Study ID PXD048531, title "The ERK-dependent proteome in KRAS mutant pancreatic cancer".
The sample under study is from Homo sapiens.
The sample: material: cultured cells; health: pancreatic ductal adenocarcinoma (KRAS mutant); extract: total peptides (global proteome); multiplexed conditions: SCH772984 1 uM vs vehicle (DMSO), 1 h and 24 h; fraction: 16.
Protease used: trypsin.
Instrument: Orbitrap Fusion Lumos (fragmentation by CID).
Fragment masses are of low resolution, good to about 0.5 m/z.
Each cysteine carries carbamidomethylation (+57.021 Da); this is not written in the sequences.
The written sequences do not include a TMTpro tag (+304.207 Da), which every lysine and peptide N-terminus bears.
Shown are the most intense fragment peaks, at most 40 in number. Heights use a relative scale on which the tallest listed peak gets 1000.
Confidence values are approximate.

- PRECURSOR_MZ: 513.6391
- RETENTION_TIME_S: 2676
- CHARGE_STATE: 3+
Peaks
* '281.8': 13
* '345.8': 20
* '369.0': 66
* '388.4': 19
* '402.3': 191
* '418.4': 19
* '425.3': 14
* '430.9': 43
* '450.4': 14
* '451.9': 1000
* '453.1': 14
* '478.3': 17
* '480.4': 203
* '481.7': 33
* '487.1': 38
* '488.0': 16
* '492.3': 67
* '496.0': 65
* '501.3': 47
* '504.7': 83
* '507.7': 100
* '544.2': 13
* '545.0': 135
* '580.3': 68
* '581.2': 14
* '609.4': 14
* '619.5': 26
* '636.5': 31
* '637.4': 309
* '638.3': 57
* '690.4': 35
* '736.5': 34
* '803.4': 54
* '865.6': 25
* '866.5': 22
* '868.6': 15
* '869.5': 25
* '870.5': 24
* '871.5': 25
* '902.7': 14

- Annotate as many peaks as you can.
  451.9 (b5++) | 637.4 (y3) | 480.4 (b6++ or y6-H2O++) | 402.3 (b4++) | 545.0 (b7++) | 507.7 (precursor-H2O+++) | 580.3 (y2) | 369.0 (y4++) | 638.3 (y3 isotope) | 803.4 (b4) | 690.4 (b3) | 736.5 (y4) | 619.5 (y3-H2O) | 581.2 (y2 isotope)

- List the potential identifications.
  EQQLVGEK
Probability: 0.99

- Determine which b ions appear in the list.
  b3, b4, b5 and b7.

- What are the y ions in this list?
  y2, y3 and y4.

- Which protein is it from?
  Dystroglycan 1 (DAG1, Q14118), residues 542 to 549.

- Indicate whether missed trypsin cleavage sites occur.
  No site was missed.